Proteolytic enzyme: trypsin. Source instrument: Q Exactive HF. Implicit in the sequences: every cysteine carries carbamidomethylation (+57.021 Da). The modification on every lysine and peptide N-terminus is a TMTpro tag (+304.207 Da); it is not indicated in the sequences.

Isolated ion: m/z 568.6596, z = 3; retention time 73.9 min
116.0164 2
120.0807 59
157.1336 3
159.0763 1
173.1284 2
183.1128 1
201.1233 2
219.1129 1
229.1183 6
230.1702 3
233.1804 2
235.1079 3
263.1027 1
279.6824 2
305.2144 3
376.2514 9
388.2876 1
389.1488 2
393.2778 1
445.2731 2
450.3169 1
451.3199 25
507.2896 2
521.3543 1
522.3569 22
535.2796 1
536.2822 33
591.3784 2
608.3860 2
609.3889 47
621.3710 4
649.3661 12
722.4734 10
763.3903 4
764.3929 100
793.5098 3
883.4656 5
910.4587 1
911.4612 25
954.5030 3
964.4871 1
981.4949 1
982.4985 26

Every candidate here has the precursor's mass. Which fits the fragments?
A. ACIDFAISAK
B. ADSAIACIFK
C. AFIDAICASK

A, i.e. ACIDFAISAK.

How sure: 99%
Peak labels:
451.3199  y1
522.3569  y2
609.3889  y3
722.4734  y4
793.5098  y5
376.2514  b1
536.2822  b2
649.3661  b3
764.3929  b4
911.4612  b5
982.4985  b6
591.3784  y3-H2O
964.4871  b6-H2O
621.3710  a3
883.4656  a5
954.5030  a6
159.0763  int. SA
173.1284  int. IS-CO
183.1128  int. IS-H2O
201.1233  int. IS
219.1129  int. FA
229.1183  int. ID
235.1079  int. DF-CO
263.1027  int. DF
389.1488  int. CID
120.0807  immonium F
305.2144  tag ion